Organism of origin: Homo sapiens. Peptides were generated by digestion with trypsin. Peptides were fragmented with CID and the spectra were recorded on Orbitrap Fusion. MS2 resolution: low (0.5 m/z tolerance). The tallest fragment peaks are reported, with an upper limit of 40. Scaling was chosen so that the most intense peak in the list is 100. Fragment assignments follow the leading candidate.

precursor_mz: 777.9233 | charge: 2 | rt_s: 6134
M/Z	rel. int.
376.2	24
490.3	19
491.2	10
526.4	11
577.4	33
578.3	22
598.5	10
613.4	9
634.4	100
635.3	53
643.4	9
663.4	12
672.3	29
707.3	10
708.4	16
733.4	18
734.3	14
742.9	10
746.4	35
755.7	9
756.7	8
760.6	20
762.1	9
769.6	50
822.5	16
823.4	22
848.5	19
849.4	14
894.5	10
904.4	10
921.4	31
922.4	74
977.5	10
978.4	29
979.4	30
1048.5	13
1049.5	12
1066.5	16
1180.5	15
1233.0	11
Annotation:
mz,ion
376.2,y1
490.3,y2
577.4,y3
634.4,y4
733.4,y5
848.5,y6
977.5,y7
1048.5,y8
598.5,y9 2+
578.3,b5
707.3,b6
822.5,b7
921.4,b8
978.4,b9
635.3,y4 13C
Assignment: LVFFAEDVGSNK[TMT6plex]
Confidence: 0.99
Lower-ranked matches: n/a
Modified residues: a TMT 6/10/11-plex tag on K12 | Formula: C69[13C]4H112N15[15N]O21 | Explained intensity: 47% | Protein's organism: Homo sapiens | Order taken from the database: L1-F3